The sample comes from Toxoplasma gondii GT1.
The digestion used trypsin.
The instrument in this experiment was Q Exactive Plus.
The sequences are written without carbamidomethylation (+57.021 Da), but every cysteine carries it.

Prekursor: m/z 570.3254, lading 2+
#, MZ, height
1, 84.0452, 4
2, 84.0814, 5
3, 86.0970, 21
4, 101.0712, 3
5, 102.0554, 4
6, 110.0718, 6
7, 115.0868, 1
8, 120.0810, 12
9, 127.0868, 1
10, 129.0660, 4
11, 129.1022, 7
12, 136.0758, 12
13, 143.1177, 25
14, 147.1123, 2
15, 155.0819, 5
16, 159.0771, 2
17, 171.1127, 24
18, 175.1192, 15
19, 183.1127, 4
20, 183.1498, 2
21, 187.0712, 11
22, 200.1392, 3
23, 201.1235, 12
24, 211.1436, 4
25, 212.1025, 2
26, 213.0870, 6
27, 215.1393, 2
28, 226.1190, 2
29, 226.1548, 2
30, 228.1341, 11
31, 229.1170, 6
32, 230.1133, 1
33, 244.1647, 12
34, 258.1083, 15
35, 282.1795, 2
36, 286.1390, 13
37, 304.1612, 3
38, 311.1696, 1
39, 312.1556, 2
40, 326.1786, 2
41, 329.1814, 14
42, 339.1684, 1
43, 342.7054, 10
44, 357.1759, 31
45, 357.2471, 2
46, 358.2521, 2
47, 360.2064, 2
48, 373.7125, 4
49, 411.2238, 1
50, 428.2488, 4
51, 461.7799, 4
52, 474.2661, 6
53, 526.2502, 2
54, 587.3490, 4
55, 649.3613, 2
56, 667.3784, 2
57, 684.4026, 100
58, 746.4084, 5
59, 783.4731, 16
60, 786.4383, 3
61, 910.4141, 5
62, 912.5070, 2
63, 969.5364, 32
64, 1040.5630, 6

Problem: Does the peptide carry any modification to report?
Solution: No.

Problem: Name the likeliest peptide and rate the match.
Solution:
* VAGEVPLAVER, probability 99%

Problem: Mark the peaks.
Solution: 84.0452 (imm. E-H2O); 86.0970 (imm. L/I); 101.0712 (internal AG-CO); 102.0554 (imm. E); 129.0660 (internal AG); 143.1177 (a2+); 159.0771 (internal GE-CO); 171.1127 (b2+); 175.1192 (y1+); 183.1498 (internal PL-CO); 187.0712 (internal GE); 200.1392 (a3+); 201.1235 (internal EV-CO); 211.1436 (internal PL); 228.1341 (b3+); 229.1170 (internal EV); 258.1083 (internal AGE); 282.1795 (internal PLA); 286.1390 (internal GEV); 304.1612 (y2+); 329.1814 (a4+); 339.1684 (b4-H2O+); 342.7054 (y6++); 357.1759 (b4+); 474.2661 (y4+); 587.3490 (y5+); 667.3784 (y6-NH3+); 684.4026 (y6+); 783.4731 (y7+); 912.5070 (y8+); 969.5364 (y9+); 1040.5630 (y10+)

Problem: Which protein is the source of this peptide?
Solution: Dihydropteroate synthase (TGGT1_259550, A0A125YWG2), residues 495 to 505.